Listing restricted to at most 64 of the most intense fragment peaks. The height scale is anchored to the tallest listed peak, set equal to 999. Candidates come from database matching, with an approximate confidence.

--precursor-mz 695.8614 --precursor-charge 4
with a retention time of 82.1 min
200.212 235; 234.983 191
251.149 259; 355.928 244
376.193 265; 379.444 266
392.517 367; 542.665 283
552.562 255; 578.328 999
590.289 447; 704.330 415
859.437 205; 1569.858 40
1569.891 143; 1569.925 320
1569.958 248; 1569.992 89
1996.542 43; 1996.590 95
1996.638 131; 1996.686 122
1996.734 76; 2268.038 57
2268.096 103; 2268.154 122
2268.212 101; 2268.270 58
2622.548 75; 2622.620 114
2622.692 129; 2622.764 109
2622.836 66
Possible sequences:
1. LHVEVPVDPVYKPEDLFVNVDSNR (good, 90%)
Modifications: none
Elemental formula: C126H194N32O39
Monoisotopic mass: 2779.4181 Da
Error: -0.6 ppm
Intensity explained: 39%
Bond coverage: 6 of 23
Source protein: Major egg antigen (A0A5K4F387)
Species: Schistosoma mansoni
Observed mass: 2779.416 Da
Peaks accounted for: 251.149 = b2, 376.193 = y3, 578.328 = b5, 590.289 = y5, 704.330 = y6, 859.437 = b15++

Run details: The sample was sourced from Schistosoma mansoni. Experimental condition: material: esophageal fragment of adult worm; time: adult, 45 days after mouse infection. Peptides were produced with trypsin as the protease. The mass spectrometer was Q Exactive HF.